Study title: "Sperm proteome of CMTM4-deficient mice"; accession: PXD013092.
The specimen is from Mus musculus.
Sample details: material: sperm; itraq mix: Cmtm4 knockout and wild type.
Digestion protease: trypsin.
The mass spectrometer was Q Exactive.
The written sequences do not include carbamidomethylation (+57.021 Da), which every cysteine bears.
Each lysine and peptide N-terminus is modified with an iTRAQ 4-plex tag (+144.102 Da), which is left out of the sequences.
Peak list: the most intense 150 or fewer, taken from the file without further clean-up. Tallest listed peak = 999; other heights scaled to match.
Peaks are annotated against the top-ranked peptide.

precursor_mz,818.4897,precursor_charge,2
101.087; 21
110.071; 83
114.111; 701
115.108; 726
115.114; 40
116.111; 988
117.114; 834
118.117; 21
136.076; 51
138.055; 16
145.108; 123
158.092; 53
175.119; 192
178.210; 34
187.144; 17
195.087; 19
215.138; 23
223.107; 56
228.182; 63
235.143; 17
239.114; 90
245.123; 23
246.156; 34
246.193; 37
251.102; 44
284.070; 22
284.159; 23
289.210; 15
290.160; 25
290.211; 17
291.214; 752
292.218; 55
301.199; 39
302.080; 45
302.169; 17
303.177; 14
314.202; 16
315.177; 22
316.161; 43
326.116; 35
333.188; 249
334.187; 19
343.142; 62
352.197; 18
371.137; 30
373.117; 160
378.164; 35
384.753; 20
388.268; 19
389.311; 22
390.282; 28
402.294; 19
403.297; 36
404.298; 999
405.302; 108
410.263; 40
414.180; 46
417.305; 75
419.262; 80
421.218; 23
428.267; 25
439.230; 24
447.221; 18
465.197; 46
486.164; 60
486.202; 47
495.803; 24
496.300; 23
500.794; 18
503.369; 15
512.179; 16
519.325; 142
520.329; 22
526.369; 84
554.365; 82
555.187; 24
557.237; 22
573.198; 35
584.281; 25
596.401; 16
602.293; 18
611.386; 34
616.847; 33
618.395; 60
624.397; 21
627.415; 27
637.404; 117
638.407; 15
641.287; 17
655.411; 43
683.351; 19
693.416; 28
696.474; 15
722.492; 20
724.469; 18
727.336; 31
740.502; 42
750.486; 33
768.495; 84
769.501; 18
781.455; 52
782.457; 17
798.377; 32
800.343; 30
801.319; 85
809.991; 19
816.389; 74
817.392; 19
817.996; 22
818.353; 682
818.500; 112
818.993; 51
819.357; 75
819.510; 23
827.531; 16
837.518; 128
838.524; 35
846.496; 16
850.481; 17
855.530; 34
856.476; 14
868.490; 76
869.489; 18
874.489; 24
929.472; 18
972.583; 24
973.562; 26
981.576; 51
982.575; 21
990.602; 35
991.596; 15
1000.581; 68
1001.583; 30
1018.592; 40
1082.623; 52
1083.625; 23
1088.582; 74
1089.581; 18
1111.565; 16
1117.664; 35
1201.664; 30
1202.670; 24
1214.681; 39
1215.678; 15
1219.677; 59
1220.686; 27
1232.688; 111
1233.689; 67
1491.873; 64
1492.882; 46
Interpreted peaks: Imm-H (110.07), reporter ion (114.11), reporter ion (115.11), reporter ion (115.11), reporter ion (116.11), reporter ion (117.11), reporter ion+i (118.12), Imm-Y (136.08), intact tag (145.11), internal-TL-CO (187.14), internal-TL (215.14), internal-SY-CO (223.11), internal-HT (239.11), internal-SY (251.10), internal-TLS-H2O (284.16), y1 (291.21), y1+i (292.22), internal-TLS (302.17), internal-HTL-H2O (334.19), internal-HTL (352.20), internal-YVD (378.16), a1 (389.31), y2 (404.30), y2+i (405.30), b1 (417.31), b5-H2O²⁺ (419.26), b5²⁺ (428.27), internal-HTLS (439.23), internal-SYVD (465.20), b6-H2O²⁺ (500.79), y3 (519.33), y3+i (520.33), a2 (526.37), b2 (554.37), b8²⁺ (616.85), y4 (618.40), a3 (627.42), b3-H2O (637.40), b3-H2O+i (638.41), b3 (655.41), a4 (740.50), b4-H2O (750.49), b4 (768.50), b4+i (769.50), y5 (781.46), y5+i (782.46), a5 (827.53), b5-H2O (837.52), b5-H2O+i (838.52), y6-H2O (850.48), b5 (855.53), y6 (868.49), y6+i (869.49), y7 (981.58), y7+i (982.58), a6 (990.60), b6-H2O (1000.58), b6-H2O+i (1001.58), b6 (1018.59), y8 (1082.62), y8+i (1083.63), b7 (1117.66), y9-H2O (1201.66), y9-H2O+i (1202.67), b8-H2O (1214.68), b8-H2O+i (1215.68), y9 (1219.68), y9+i (1220.69), b8 (1232.69), b8+i (1233.69)
Sequence: KHTLSYVDIK
Assignment confidence: confident, 99%
Precursor mass error: -4.4 ppm
Explained intensity: 69%
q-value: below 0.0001
Protein's organism: Mus musculus
Neutral mass: 1634.965 Da